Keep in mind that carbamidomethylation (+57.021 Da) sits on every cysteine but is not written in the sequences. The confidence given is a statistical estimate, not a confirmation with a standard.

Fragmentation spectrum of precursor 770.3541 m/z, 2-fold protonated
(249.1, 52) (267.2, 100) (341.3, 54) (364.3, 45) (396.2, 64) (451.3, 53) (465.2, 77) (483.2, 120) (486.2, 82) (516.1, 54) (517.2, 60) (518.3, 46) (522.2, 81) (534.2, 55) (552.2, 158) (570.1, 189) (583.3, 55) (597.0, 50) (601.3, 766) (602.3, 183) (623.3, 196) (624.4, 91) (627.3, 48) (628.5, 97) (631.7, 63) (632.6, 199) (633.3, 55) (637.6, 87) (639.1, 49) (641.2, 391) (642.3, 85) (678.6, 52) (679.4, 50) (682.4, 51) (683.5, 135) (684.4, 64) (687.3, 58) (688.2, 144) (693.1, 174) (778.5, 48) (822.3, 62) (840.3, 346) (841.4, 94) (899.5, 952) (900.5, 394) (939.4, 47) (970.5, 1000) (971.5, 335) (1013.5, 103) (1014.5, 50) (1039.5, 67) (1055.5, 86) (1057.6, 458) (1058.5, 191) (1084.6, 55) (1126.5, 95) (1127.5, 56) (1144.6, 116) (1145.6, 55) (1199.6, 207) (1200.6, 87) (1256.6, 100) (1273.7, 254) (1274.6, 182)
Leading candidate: IRDTDVAQASSEM[+15.9949]T, 99%
Molecular formula: C60H102N18O27S; Precursor error: +3.5 ppm; Share of listed intensity explained: 78%; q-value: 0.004; Termini: one end was not made by the enzyme
Peak identities: 249.1 (y2-H2O); 267.2 (y2); 396.2 (y3); 465.2 (y4-H2O); 483.2 (y4); 486.2 (b4); 552.2 (y5-H2O); 570.1 (y5); 583.3 (b5-H2O); 601.3 (b5); 602.3 (b5 iso1); 623.3 (y6-H2O); 624.4 (y6-H2O iso1); 637.6 (b12++); 641.2 (y6); 642.3 (y6 iso1); 682.4 (b6-H2O); 683.5 (b6-NH3); 684.4 (b6-NH3 iso1); 822.3 (y8-H2O); 840.3 (y8); 841.4 (y8 iso1); 899.5 (b8); 900.5 (b8 iso1); 939.4 (y9); 970.5 (b9); 971.5 (b9 iso1); 1039.5 (b10-H2O); 1057.6 (b10); 1058.5 (b10 iso1); 1126.5 (b11-H2O); 1144.6 (b11); 1145.6 (b11 iso1); 1256.6 (b12-NH3); 1273.7 (b12); 1274.6 (b12 iso1)

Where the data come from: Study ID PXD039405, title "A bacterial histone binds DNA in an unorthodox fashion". Experimental condition: organism: Bdellovibrio bacteriovorus; material: cells; extract: sucrose gradient top fraction (soluble cytosolic proteins); method: LTQ Orbitrap Velos, CID, 120 min stepped gradient. Proteolysis was carried out with trypsin. Ion dissociation was performed by CID. Fragments were measured at unit resolution, so match them within 0.5 m/z.